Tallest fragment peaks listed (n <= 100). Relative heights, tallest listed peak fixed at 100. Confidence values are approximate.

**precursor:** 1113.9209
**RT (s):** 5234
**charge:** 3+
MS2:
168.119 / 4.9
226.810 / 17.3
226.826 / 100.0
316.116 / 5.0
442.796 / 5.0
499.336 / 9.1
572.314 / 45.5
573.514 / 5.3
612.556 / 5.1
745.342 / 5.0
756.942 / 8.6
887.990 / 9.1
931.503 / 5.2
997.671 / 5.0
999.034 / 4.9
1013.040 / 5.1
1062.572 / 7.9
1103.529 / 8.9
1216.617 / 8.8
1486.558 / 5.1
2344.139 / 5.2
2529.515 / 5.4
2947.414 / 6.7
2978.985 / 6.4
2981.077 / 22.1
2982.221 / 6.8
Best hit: [+304.2071]-FK[+304.2071]IPMEASFDSYVITESVDPAQTR 90%
Modified residues: a TMTpro tag on the N-terminus and a TMTpro tag on K2
Elemental formula: C138[13C]14H237N31[15N]4O46S
Intensity explained: 37%
Bond coverage: 9 of 23
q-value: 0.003
Organism: Bdellovibrio bacteriovorus
Assigned peaks: {"b2^2+": 442.796, "b3^2+": 499.336, "y5": 572.314, "b8^2+": 756.942, "b10^2+": 887.990, "b11^2+": 931.503, "b3": 997.671, "b12^2+": 1013.040, "b13^2+": 1062.572, "y10": 1103.529, "y11": 1216.617}

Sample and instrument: The sample comes from Bdellovibrio bacteriovorus HD100. The sample: strain: HD100 and K-12 MG1655; material: cell pellet; genotype: wild type; medium: Ca/HEPES buffer. Proteins were digested with trypsin. Tandem mass spectra were obtained on Orbitrap Fusion Lumos.